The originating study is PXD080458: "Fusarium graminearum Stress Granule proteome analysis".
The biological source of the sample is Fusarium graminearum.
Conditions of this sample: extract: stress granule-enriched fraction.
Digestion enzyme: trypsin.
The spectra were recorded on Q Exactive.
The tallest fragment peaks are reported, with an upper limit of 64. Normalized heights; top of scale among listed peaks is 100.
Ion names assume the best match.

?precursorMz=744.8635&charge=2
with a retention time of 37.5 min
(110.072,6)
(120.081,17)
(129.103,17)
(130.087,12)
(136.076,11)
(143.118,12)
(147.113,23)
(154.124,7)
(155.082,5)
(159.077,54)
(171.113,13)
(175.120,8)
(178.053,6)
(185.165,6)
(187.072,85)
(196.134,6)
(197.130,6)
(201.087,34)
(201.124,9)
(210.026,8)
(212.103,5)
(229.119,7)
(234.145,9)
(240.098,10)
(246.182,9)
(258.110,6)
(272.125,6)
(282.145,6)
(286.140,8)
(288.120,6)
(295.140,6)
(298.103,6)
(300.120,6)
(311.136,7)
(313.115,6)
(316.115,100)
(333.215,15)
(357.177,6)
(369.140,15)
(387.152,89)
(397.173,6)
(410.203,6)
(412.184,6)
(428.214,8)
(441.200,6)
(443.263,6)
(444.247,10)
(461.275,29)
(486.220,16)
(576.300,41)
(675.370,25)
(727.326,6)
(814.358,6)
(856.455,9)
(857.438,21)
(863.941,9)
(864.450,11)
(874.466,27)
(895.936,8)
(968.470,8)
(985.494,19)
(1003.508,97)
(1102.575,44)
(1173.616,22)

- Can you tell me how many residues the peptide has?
  Residues: 14.

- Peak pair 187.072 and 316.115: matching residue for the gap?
  The spacing of 129.043 matches glutamate (E), whose residue mass is 129.043.

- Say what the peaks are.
  147.11 -> y1; 246.18 -> y2; 333.22 -> y3; 461.28 -> y4; 576.30 -> y5; 675.37 -> y6; 874.47 -> y8; 1003.51 -> y9; 1102.58 -> y10; 1173.62 -> y11; 187.07 -> b2; 316.12 -> b3; 387.15 -> b4; 486.22 -> b5; 814.36 -> b8; 129.10 -> y1-H2O; 130.09 -> y1-NH3; 443.26 -> y4-H2O; 444.25 -> y4-NH3; 856.46 -> y8-H2O; 857.44 -> y8-NH3; 985.49 -> y9-H2O; 298.10 -> b3-H2O; 369.14 -> b4-H2O; 159.08 -> a2; 288.12 -> a3; 143.12 -> int(AV-CO); 171.11 -> int(AV); 201.09 -> int(AE); 201.12 -> int(VE-CO); 229.12 -> int(VE); 240.10 -> int(EQ-H2O); 258.11 -> int(EQ); 272.13 -> int(AEA); 286.14 -> int(AVD); 357.18 -> int(VEQ); 428.21 -> int(AVEQ)

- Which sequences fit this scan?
  DAEAVEQAVDQSVK - 99%